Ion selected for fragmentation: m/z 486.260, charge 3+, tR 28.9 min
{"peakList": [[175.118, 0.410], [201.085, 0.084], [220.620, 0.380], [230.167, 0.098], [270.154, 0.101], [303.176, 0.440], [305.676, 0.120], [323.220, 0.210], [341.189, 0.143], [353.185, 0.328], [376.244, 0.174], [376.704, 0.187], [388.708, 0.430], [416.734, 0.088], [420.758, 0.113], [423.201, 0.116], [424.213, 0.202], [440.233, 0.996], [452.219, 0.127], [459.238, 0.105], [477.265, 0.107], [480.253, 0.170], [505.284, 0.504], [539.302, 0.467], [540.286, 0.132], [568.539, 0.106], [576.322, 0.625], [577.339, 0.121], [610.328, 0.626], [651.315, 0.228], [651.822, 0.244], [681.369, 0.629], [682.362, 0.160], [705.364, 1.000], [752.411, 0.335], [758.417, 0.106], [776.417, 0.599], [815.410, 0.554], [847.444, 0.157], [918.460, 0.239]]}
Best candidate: [TMTpro]-AEAEAAAVHGAR, confident, 99%
Mods: a TMTpro tag on the N-terminus; Chemical formula: C55[13C]7H102N18[15N]2O20; Theoretical neutral mass: 1455.7755 Da; Explained intensity: 71%; Precursor neutral mass: 1455.758 Da; Residues whose order the peaks leave open: G10-A11
Fragment assignments: y1+ (175.12), int EA (201.09), y4++ (220.62), y5++ (270.15), y3+ (303.18), y6++ (305.68), y7++ (341.19), b1+ (376.24), y8++ (376.70), y4-NH3+ (423.20), y4+ (440.23), precursor-H2O+++ (480.25), b2+ (505.28), y5+ (539.30), b3+ (576.32), y6+ (610.33), y7+ (681.37), b4+ (705.36), y8+ (752.41), b5+ (776.42), b6+ (847.44), b7+ (918.46)

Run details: The study's record names Homo sapiens and Bos taurus. The sample: strain: Expi293; material: cell line tryptic peptides; treatment: Tris quench. enzyme=trypsin. Which instrument and fragmentation? Orbitrap Ascend and HCD.